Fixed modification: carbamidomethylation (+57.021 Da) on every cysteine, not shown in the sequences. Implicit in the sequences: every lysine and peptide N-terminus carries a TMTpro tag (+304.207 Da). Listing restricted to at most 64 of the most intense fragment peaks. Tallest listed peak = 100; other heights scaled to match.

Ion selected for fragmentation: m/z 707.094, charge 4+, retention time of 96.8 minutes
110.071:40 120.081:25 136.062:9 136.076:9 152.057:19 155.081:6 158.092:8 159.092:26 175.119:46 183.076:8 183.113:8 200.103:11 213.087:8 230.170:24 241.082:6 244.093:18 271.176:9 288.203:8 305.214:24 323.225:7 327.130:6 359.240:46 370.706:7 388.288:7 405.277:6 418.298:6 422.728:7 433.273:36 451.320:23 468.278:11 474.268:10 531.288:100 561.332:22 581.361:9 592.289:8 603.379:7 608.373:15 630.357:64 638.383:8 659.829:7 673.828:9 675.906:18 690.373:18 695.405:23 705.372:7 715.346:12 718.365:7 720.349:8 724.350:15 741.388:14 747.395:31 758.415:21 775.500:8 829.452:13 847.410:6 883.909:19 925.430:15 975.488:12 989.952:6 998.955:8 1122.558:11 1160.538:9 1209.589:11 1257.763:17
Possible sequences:
1. QQEGPMFSHTFGDTEAQVGDALR: 0.99
PTMs: only the fixed ones | Molecular formula: C115[13C]7H186N32[15N]2O41S | Bond coverage: 18 of 22 | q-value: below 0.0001 | Protein match: Obscurin (OBSCN, Q5VST9) | Position in protein: 4894-4916 | Order not shown by the fragments: P5-M6, F11-D13, T14-E15
Interpreted peaks:
ion	m/z
y1	175.12
y2	288.20
y3	359.24
y4	474.27
y5	531.29
y6	630.36
y7	758.42
y8	829.45
b1	433.27
b2	561.33
b3	690.37
b4	747.40
b6	975.49
b7	1122.56
b8	1209.59
b9 2+	673.83
b10 2+	724.35
b13 2+	883.91
b15 2+	998.96
y1-NH3	158.09
y2-NH3	271.18
y7-NH3	741.39
y7-H2O 2+	370.71
b10-H2O 2+	715.35
b14-H2O 2+	925.43
b15-H2O 2+	989.95
a1	405.28
int GP	155.08
int AQ	200.10
int GDA	244.09
H immonium	110.07
F immonium	120.08
intact tag	305.21

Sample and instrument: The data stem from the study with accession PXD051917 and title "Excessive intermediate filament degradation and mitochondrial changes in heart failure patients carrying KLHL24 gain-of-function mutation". Sample species: Homo sapiens. Digest: trypsin. Data were collected with HCD fragmentation on Orbitrap Exploris 480.